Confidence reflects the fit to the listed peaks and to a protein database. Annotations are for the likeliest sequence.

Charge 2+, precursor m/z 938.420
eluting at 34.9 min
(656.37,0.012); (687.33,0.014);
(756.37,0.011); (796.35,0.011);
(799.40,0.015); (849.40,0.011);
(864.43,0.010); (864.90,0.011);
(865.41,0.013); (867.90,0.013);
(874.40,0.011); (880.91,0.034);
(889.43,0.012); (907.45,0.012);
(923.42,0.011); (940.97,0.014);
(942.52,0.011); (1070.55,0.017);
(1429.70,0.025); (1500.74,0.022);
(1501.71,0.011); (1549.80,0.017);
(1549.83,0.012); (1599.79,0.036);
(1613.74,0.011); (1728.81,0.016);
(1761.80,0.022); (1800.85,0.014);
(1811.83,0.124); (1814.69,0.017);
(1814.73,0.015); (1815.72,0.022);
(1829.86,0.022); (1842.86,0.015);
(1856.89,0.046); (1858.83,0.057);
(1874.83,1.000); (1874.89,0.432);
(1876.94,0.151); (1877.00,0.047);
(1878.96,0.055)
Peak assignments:
y13^2	880.91
y7	942.52
y12	1613.74
Suggested sequence: DM(+15.99)YSYEEERPLNWK
Confidence: 60%
Competing matches: none

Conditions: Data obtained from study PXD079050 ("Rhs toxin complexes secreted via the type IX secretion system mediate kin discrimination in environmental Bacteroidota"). The sample is from Chryseobacterium nematophagum. The sample: material: culture supernatant (secreted proteins); time: overnight culture; extract: TCA precipitation. Digest: trypsin. MS used: timsTOF HT.